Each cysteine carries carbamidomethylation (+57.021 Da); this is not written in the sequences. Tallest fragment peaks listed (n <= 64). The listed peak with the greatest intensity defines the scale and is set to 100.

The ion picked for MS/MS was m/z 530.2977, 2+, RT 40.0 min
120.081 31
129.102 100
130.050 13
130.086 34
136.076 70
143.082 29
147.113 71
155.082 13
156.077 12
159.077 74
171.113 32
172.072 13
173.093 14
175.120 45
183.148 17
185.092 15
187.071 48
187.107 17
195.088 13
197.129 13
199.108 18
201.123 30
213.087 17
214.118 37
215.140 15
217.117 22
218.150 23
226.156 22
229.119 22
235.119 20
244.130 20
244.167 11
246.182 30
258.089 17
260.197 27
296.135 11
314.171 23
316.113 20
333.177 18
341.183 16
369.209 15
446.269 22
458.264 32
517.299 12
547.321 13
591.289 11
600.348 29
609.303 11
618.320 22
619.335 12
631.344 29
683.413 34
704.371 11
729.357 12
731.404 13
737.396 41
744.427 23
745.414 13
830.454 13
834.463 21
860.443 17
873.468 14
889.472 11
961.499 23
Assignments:
129.102	y1-H2O
130.086	y1-NH3
136.076	imm(Y)
143.082	b1
147.113	y1
214.118	b2
246.182	y2
341.183	int KPD
458.264	y4
683.413	y6
Match: (+43.01)-VAYPKPDVK [55%]; else VAYPK(+43.01)PDVK [10%]; else another sequence or form [35%]
Observed mass: 1058.581 Da

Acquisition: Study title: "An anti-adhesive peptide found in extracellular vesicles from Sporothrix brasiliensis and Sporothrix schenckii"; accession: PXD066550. The sample was prepared from Sporothrix sp. Enzymatic digestion was performed using trypsin. Measured on Orbitrap Exploris 480 (HCD).